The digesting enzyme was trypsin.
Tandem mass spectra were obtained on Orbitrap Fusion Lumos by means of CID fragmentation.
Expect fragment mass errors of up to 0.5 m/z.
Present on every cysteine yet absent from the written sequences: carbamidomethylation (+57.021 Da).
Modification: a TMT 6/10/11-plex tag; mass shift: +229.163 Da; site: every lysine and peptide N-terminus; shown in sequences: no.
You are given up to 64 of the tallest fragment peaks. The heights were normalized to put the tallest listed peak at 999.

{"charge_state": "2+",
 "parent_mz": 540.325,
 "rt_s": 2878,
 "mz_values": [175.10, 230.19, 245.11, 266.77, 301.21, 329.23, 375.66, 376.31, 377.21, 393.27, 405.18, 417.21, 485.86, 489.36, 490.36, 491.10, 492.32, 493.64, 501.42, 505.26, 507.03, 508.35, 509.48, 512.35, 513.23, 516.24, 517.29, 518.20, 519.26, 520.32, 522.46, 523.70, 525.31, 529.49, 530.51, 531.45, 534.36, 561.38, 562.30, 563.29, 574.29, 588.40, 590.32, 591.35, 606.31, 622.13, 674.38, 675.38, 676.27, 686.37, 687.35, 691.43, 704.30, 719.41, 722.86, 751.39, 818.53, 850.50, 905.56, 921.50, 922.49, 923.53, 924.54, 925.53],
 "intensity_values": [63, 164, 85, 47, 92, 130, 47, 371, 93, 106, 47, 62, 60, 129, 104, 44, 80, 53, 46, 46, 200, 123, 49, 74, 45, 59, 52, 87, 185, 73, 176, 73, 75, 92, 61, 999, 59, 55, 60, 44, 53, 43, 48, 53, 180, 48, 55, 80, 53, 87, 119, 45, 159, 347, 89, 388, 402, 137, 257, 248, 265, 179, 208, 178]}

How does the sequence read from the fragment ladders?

The precursor ion (m/z 540.325, charge 2+) has a neutral mass of 1078.635 Da.

b fragments, read from the N-terminus, starting with one proton (1.007):
b1 329.23: +328.22 = V with the terminal +229.16
b2 492.32: +163.09 = Y
b3 606.31: +113.99 = N
b4 719.41: +113.10 = L/I
b5 818.53: +99.12 = V
b6 905.56: +87.03 = S
(MH+ - H2O) less the final b ion: 156.07 = R

The matched peptide is VYNLVSR, calculated mass 1078.634 Da. Telling L from I takes more than these masses.

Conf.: highly likely, 95%
Fragment matches: 531.45 = p-18^2+; 818.53 = b5; 751.39 = y6; 376.31 = y6^2+; 719.41 = b4; 905.56 = b6; 606.31 = b3; 329.23 = b1; 301.21 = a1; 245.11 = y2-17; 492.32 = b2; 175.10 = y1; 691.43 = a4